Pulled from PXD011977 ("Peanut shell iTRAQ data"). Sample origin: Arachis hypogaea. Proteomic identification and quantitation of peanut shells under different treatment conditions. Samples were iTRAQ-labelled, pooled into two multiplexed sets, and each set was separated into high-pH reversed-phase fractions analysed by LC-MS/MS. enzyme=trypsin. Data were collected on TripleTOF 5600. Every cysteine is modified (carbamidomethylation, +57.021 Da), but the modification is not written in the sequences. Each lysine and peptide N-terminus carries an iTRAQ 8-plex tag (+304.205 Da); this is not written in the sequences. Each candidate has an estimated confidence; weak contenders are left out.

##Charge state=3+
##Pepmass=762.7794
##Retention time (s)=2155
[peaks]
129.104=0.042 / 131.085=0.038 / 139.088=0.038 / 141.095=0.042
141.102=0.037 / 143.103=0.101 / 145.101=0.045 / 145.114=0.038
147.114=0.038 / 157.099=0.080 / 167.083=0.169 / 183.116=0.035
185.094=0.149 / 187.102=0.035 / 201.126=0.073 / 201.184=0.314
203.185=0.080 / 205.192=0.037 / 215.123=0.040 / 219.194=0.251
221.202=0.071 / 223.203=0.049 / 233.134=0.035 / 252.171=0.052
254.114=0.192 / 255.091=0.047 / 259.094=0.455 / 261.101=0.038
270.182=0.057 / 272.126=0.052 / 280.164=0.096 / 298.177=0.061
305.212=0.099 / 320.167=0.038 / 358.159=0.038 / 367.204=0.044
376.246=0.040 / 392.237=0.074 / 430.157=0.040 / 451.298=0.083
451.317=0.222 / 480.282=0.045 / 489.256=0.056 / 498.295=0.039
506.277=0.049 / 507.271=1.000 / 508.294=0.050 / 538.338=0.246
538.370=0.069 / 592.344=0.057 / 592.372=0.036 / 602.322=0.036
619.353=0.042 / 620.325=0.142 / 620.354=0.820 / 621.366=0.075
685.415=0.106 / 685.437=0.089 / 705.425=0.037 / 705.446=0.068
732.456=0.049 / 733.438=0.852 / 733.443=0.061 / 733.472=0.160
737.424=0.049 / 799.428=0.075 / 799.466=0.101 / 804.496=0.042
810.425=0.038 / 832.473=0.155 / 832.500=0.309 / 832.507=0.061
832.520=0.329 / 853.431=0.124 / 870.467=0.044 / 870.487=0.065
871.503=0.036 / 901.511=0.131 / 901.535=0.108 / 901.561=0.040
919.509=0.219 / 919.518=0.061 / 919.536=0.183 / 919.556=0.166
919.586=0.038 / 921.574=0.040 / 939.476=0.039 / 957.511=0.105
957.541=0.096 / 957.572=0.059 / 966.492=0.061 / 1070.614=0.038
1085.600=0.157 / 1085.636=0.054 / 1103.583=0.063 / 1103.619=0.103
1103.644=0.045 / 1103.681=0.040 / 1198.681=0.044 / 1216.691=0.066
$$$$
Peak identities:
- 280.164: internal PSI-H2O
- 298.177: internal PSI
- 305.212: intact tag
- 451.317: y1
- 489.256: b2-H2O
- 507.271: b2
- 592.344: y8^2+
- 620.354: b3
- 685.415: y3
- 705.446: a4
- 733.438: b4
- 799.466: y4
- 832.507: b5
- 870.487: y5
- 901.535: b6-H2O
- 919.536: b6
- 957.541: y6
- 1070.614: y7
- 1085.600: b8-H2O
- 1103.619: b8
- 1198.681: b9-H2O
- 1216.691: b9
Putative peptide: SDIIVSPSILSANFSK
Estimated confidence: high, 99%
Other contenders: none
Modified residues: only the fixed ones; Elemental formula: C89[13C]14H172N24[15N]2O31; Calculated monoisotopic mass: 2285.3092 Da; Cleavages seen: 12 of 15